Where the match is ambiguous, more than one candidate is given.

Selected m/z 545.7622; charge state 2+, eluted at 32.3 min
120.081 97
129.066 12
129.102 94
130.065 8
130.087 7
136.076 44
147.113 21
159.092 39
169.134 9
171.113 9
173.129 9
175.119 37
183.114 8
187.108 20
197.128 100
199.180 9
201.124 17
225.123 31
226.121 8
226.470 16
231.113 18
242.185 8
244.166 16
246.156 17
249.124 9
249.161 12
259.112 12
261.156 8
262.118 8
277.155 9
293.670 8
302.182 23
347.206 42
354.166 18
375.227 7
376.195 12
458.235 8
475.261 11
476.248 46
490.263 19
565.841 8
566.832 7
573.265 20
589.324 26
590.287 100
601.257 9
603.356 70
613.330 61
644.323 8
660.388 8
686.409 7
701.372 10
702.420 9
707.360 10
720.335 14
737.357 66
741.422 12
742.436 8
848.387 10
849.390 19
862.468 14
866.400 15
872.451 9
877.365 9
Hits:
1. (-17.03)-QIEFNETAR (confidence 99%)
Modifications: cyclisation to pyroglutamate on the N-terminus; Formula: C47H71N13O17; Monoisotopic mass: 1089.5091 Da; Precursor mass error: +0.7 ppm; Matched intensity: 44%; Cleavages seen: 7 of 8; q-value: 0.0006; Measured neutral mass: 1089.510 Da
Fragment matches:
120.081 97 Imm-F
129.066 12 ?
129.102 94 ?
130.065 8 ?
130.087 7 ?
136.076 44 ?
147.113 21 ?
159.092 39 ?
169.134 9 ?
171.113 9 ?
173.129 9 ?
175.119 37 y1
183.114 8 ?
187.108 20 ?
197.128 100 a2
199.180 9 ?
201.124 17 ?
225.123 31 b2
226.121 8 ?
226.470 16 ?
231.113 18 ?
242.185 8 ?
244.166 16 ?
246.156 17 y2
249.124 9 ?
249.161 12 ?
259.112 12 ?
261.156 8 ?
262.118 8 int FN
277.155 9 ?
293.670 8 ?
302.182 23 ?
347.206 42 y3
354.166 18 b3
375.227 7 ?
376.195 12 ?
458.235 8 y4-H2O
475.261 11 ?
476.248 46 y4
490.263 19 ?
565.841 8 ?
566.832 7 ?
573.265 20 y5-NH3
589.324 26 ?
590.287 100 y5
601.257 9 ?
603.356 70 ?
613.330 61 ?
644.323 8 ?
660.388 8 ?
686.409 7 ?
701.372 10 ?
702.420 9 ?
707.360 10 ?
720.335 14 y6-NH3
737.357 66 y6
741.422 12 ?
742.436 8 ?
848.387 10 y7-H2O
849.390 19 ?
862.468 14 ?
866.400 15 y7
872.451 9 ?
877.365 9 ?

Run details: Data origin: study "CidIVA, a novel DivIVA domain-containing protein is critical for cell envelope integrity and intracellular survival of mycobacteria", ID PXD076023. The protein sample was treated with trypsin for digestion. The mass spectrometer used was orbitrap, with HCD as the fragmentation method.